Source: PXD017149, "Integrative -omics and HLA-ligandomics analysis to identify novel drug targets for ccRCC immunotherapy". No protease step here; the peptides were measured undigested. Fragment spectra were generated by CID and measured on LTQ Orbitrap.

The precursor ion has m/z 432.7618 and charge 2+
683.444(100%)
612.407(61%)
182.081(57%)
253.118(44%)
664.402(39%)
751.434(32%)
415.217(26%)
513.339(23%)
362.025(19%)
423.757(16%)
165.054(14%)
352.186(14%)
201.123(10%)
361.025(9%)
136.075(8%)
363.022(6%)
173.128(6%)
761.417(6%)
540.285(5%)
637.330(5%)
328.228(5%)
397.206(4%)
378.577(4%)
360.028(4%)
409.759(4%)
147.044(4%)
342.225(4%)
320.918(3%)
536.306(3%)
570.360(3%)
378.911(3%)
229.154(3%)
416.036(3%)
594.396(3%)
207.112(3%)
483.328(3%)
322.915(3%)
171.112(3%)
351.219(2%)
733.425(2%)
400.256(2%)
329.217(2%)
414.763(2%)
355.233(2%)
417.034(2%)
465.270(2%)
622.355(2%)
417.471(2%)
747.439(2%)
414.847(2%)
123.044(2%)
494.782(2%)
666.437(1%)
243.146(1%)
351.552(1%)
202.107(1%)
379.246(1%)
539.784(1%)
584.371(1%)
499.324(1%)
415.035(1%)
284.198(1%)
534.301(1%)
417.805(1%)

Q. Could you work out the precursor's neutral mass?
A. The expression (m/z − 1.00728) × 2 evaluates to 863.509 Da.

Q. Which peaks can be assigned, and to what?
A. imm Y = 136.075 | int. VA = 171.112 | a2 = 173.128 | y1 = 182.081 | b2 = 201.123 | y2 = 253.118 | int. ALV = 284.198 | b3 = 329.217 | b7++ = 342.225 | y3 = 352.186 | int. ALVA = 355.233 | b4 = 400.256 | p-H2O++ = 423.757 | y4 = 465.270 | b5 = 513.339 | y5 = 536.306 | b6-H2O = 594.396 | b6 = 612.407 | y6 = 664.402 | b7 = 683.444 | y7-H2O = 733.425 | y7 = 751.434

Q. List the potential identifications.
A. ISKALVAY
ID confidence: 99%

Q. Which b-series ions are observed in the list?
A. b2, b3, b4, b5, b6 and b7.